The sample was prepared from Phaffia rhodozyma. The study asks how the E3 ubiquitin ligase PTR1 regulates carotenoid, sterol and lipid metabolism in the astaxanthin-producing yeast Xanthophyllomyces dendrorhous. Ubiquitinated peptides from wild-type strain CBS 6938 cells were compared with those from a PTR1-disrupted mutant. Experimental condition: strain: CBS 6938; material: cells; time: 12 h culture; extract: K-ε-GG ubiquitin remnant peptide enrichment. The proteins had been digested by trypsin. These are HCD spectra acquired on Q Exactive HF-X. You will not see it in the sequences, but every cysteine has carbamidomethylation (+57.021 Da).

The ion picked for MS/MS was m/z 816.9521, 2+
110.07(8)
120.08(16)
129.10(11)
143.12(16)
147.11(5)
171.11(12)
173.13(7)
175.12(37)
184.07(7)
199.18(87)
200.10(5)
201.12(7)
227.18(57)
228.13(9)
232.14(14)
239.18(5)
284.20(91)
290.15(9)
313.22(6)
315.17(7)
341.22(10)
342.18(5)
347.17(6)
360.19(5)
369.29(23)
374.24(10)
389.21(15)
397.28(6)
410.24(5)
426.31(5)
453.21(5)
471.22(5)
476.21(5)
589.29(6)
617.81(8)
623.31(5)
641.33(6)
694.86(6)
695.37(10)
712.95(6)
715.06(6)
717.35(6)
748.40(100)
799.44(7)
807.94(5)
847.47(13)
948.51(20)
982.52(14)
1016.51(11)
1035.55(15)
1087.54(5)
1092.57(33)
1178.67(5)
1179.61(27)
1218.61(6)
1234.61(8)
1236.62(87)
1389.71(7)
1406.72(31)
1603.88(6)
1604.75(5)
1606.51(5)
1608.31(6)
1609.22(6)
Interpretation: IIGIGSGSTVPYVVDR, probability 99%
Theoretical neutral mass: 1631.8883 Da
Bonds covered: 12 of 15
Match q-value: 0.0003
Protein: Ribose-5-phosphate isomerase (A0A0F7SIG7)
Neutral mass: 1631.890 Da
Fragment assignments: y1 at 175.12, y2 at 290.15, y3 at 389.21, y6 at 748.40, y7 at 847.47, y8 at 948.51, y9 at 1035.55, y10 at 1092.57, y11 at 1179.61, y12 at 1236.62, y14 at 1406.72, b2 at 227.18, b3 at 284.20, b4 at 397.28, y12-H2O at 1218.61, y14-H2O++ at 694.86, a2 at 199.18, a4 at 369.29, precursor-H2O++ at 807.94, internal-IG-CO at 143.12, internal-IG at 171.11, internal-TV-CO at 173.13, internal-TV at 201.12, internal-GIG at 228.13, internal-GIGS at 315.17, internal-IGIG at 341.22, internal-VPY at 360.19, y14-H2O++ iso1 at 695.37